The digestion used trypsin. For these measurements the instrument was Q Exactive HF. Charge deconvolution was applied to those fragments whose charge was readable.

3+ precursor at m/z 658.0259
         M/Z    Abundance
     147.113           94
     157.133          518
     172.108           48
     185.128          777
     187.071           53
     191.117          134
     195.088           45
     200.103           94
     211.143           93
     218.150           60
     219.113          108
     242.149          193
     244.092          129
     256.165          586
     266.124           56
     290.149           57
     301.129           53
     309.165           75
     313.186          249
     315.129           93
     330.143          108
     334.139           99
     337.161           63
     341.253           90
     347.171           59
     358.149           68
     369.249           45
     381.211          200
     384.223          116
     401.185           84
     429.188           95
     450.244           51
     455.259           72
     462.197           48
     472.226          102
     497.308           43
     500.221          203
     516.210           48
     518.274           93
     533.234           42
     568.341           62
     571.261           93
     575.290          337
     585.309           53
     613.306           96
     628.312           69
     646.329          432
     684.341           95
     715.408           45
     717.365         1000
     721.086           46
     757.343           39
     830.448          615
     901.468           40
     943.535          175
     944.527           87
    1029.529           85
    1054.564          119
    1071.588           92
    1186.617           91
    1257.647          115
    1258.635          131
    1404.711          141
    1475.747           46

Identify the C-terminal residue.
Lysine [K].

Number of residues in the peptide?
Length: 19 residues.

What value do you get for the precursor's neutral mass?
That works out to 1971.056 Da: (m/z − 1.00728) × 3.

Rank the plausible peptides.
IAALQAFADQLIAAGHYAK
Reliability: 99%

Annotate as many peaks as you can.
717.365 -> y7 | 185.128 -> b2 | 830.448 -> y8 | 256.165 -> b3 | 157.133 -> a2 | 646.329 -> y6 | 575.290 -> y5 | 313.186 -> int. ALQ | 381.211 -> y3 | 242.149 -> int. LQ | 943.535 -> y9 | 1404.711 -> y13 | 191.117 -> int. AF-CO | 244.092 -> int. DQ | 1054.564 -> y10-NH3 | 384.223 -> int. AALQ | 1257.647 -> y12 | 219.113 -> int. AF | 334.139 -> int. FAD | 429.188 -> int. AGHY | 200.103 -> int. QA | 147.113 -> y1 | 518.274 -> y4 | 315.129 -> int. ADQ | 1071.588 -> y10 | 1186.617 -> y11 | 341.253 -> a4 | 1029.529 -> b10 | 358.149 -> int. GHY | 337.161 -> int. AAGH | 568.341 -> b6 | 218.150 -> y2 | 347.171 -> int. QAF | 290.149 -> int. AFA | 266.124 -> int. AGH | 187.071 -> int. AD | 585.309 -> y11-NH3++ | 301.129 -> int. HY | 172.108 -> int. QA-CO | 462.197 -> int. FADQ | 1475.747 -> y14 | 369.249 -> b4 | 715.408 -> b7 | 195.088 -> int. GH | 497.308 -> b5 | 901.468 -> b9

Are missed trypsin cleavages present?
Missed sites: 0.

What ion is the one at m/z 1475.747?
m/z 1475.747 = y14; the last 14 residues (AFADQLIAAGHYAK), charge 1+.

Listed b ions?
b2, b3, b4, b5, b6, b7, b9 and b10.

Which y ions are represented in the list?
y1, y2, y3, y4, y5, y6, y7, y8, y9, y10, y11, y12, y13 and y14.